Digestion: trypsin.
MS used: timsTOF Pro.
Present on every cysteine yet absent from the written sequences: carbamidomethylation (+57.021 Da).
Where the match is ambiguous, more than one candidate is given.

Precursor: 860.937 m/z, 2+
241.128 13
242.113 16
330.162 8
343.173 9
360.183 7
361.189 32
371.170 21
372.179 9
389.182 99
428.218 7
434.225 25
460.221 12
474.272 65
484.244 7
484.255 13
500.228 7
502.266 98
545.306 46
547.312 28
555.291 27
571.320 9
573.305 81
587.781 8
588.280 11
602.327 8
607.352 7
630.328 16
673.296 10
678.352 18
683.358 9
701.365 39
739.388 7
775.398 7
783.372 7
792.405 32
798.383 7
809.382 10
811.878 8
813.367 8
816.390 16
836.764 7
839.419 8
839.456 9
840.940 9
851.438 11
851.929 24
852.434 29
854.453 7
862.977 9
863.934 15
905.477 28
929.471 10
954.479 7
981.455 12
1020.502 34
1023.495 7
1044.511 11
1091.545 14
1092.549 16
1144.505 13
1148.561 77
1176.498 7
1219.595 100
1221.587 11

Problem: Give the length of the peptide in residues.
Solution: Length: 17 residues.

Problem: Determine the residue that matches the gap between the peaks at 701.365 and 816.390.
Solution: The gap comes to 115.025. The residue that fits is aspartate (D), residue mass 115.027.

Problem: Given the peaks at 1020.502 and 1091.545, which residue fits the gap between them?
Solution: A gap of 71.043 fits alanine (A), residue mass 71.037.

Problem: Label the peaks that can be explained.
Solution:
ion	m/z
b3	242.113
a4	361.189
b4-H2O	371.170
b4	389.182
y4	434.225
a5	474.272
b5-H2O	484.255
b5	502.266
a6	545.306
y5	547.312
b6-H2O	555.291
b6	573.305
a7	602.327
b7	630.328
y6	678.352
b8-H2O	683.358
b8	701.365
y7	792.405
b9-H2O	798.383
b9	816.390
precursor-H2O++	851.929
precursor-H2O++ M+1	852.434
y8	905.477
b10	929.471
y9	1020.502
y10	1091.545
y10 M+1	1092.549
y11	1148.561
y12	1219.595

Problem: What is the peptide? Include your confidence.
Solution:
  PGSFIAGADINMLESAK, probability 99%

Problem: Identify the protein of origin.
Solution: enoyl-CoA hydratase (EDS130_LOCUS1929, A0A813P0Z9, Adineta ricciae), residues 540 to 556; it is shared, with other genes numbering 9.

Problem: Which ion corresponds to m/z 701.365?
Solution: The ion observed at m/z 701.365 is b8. It represents the first 8 residues (PGSFIAGA), charge 1+.

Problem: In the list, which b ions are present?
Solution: b3, b4, b5, b6, b7, b8, b9 and b10.

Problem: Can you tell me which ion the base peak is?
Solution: The ion observed at m/z 1219.595 is y12. It represents the last 12 residues (AGADINMLESAK), charge 1+.